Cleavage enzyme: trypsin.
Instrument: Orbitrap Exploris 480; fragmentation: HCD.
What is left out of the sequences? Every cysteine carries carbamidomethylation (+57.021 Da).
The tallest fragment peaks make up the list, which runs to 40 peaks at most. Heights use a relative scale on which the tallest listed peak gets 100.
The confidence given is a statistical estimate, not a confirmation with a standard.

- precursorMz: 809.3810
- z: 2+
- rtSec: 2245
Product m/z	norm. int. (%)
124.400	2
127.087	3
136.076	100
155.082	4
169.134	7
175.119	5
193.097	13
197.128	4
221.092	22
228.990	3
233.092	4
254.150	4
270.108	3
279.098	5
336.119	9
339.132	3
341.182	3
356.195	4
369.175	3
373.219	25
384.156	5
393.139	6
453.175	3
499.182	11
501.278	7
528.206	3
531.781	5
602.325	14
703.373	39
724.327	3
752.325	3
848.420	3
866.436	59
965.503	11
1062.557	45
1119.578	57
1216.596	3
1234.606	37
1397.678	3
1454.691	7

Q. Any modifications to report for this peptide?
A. No, nothing to report.

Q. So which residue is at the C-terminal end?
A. R = arginine.

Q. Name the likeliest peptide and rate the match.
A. YGYDGPVYTTQPTR (firm)

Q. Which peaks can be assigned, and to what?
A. 127.087: GP-28 internal; 136.076: imm(Y); 155.082: GP internal; 169.134: PV-28 internal; 175.119: y1; 193.097: a2; 197.128: PV internal; 221.092: b2; 254.150: GPV internal; 270.108: DGP internal; 279.098: YD internal; 336.119: GYD internal; 356.195: y3-17; 369.175: DGPV internal; 373.219: y3; 384.156: b3; 393.139: GYDG internal; 499.182: b4; 501.278: y4; 531.781: y9^2+; 602.325: y5; 703.373: y6; 724.327: a7; 752.325: b7; 848.420: y7-18; 866.436: y7; 965.503: y8; 1062.557: y9; 1119.578: y10; 1216.596: y11-18; 1234.606: y11; 1397.678: y12; 1454.691: y13